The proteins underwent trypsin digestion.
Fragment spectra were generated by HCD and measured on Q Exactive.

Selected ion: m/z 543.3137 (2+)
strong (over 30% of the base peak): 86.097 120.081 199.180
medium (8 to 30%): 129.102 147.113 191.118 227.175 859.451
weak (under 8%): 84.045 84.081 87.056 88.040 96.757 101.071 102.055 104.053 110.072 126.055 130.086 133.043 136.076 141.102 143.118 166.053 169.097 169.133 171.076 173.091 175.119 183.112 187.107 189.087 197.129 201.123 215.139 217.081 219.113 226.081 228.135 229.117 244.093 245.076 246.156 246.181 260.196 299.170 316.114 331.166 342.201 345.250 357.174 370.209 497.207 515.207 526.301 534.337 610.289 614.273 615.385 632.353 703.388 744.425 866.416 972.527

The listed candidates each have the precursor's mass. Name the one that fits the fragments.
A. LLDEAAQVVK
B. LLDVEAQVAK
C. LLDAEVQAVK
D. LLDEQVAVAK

A - LLDEAAQVVK. Matched b and y ions stand at 9 for A, 6 for B, 7 for C and 7 for D.

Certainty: high, 99%
Ion assignments:
ion	m/z
Imm-E-H2O	84.05
Imm-K-NH3	84.08
Imm-L/I	86.10
Imm-D	88.04
Imm-Q	101.07
Imm-E	102.06
y1-H2O	129.10
y1-NH3	130.09
y1	147.11
a2	199.18
internal-LD-CO	201.12
internal-DE-CO	217.08
b2	227.18
internal-QV	228.14
internal-LD	229.12
internal-DE	245.08
y2	246.18
internal-AQV	299.17
internal-DEA	316.11
b3	342.20
y3	345.25
internal-AAQV	370.21
y6	615.39
y7	744.43
y8	859.45
y9	972.53